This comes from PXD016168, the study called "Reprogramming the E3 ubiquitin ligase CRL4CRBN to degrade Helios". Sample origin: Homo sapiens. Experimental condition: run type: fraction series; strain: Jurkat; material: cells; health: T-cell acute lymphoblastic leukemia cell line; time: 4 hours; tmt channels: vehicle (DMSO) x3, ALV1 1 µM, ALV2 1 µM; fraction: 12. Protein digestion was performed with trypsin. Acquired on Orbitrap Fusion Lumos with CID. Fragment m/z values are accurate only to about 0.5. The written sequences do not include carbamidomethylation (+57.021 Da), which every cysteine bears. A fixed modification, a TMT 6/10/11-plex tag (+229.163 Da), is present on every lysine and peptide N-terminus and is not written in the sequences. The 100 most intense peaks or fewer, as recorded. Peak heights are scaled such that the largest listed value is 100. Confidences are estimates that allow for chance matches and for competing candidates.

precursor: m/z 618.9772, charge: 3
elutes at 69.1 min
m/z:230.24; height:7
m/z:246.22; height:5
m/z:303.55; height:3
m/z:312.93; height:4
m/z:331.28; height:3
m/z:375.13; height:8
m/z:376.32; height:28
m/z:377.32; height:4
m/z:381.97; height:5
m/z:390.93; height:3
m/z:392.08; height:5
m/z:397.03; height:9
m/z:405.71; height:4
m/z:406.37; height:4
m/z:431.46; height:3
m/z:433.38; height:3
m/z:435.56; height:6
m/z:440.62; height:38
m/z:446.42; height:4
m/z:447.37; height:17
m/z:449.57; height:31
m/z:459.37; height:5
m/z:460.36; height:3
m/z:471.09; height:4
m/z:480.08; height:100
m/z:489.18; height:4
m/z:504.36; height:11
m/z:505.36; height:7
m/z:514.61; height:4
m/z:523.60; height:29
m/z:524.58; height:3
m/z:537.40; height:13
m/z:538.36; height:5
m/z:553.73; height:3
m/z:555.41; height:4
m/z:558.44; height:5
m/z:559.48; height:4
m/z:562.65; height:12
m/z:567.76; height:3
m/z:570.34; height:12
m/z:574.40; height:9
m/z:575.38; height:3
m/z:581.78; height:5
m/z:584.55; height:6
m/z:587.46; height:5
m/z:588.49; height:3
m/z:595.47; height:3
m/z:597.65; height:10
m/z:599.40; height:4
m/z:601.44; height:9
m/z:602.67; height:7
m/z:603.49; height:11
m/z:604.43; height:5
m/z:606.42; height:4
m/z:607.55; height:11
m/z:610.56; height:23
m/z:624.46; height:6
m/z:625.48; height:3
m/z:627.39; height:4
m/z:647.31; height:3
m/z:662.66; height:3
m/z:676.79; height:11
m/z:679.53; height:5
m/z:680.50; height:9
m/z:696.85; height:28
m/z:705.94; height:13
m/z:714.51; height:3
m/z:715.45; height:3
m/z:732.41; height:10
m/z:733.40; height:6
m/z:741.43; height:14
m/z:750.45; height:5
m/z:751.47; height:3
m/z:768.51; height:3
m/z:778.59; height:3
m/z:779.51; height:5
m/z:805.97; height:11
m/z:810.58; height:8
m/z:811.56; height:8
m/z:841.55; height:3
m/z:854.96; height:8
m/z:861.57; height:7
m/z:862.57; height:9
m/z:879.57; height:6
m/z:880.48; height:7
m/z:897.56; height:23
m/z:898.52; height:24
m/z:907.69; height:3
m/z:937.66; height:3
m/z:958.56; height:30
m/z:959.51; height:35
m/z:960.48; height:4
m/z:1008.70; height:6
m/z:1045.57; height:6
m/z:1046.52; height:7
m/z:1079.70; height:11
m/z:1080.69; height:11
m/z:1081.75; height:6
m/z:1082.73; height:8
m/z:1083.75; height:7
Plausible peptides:
#1 HGISWSPEEVEEAR - confident, 99%
Mods: only the fixed ones
Formula: C78[13C]4H124N21[15N]O27
Calculated mass: 1853.9111 Da
Share of listed intensity explained: 38%
Taxon: Homo sapiens
Observed mass: 1853.910 Da
Peak labels: 246.22 y2, 449.57 b6^2, 480.08 y8^2, 504.36 y4, 523.60 y9^2, 537.40 b3, 538.36 b3 M+1, 562.65 b8^2, 603.49 y5, 604.43 y5 M+1, 606.42 b4-H2O, 607.55 y10-H2O^2, 624.46 b4, 625.48 b4 M+1, 676.79 b10^2, 732.41 y6, 733.40 y6 M+1, 810.58 b5, 861.57 y7, 879.57 b6-H2O, 897.56 b6, 958.56 y8, 1045.57 y9